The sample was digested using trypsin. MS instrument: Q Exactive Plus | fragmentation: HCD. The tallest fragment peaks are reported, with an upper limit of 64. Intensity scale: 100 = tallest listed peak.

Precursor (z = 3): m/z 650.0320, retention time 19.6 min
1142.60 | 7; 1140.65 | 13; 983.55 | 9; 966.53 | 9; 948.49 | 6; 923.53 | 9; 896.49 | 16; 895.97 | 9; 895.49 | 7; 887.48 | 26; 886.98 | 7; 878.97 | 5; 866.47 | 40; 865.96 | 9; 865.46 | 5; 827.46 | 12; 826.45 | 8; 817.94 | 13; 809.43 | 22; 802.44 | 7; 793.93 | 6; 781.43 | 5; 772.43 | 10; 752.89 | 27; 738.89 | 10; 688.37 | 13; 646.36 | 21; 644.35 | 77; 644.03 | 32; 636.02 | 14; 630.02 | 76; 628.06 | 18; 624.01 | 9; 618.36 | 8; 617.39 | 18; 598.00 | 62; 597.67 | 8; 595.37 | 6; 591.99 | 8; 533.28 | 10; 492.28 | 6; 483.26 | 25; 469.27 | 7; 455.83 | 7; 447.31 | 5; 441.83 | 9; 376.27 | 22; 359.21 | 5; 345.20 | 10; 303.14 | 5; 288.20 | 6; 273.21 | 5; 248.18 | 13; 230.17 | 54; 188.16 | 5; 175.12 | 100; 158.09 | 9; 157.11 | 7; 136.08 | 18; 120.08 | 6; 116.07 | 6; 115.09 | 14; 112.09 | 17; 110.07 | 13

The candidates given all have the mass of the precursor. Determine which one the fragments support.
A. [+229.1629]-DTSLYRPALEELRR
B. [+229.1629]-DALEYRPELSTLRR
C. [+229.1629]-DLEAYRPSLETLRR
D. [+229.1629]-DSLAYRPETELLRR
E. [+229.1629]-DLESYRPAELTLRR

Answer: A

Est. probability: 99%
Annotation:
imm R-NH3 112.09
imm Y 136.08
y1-H2O 157.11
y1-NH3 158.09
y1 175.12
whole tag 230.17
b1 345.20
b6++ 483.26
y8++ 492.28
b3 533.28
a4 618.36
precursor-H2O+++ 644.03
precursor-NH3+++ 644.35
b4 646.36
b10++ 688.37
b11++ 752.89
a5 781.43
y13-NH3++ 793.93
y13++ 802.44
b5 809.43
b13-NH3++ 878.97
b13++ 887.48
b6-NH3 948.49
y8-NH3 966.53
y8 983.55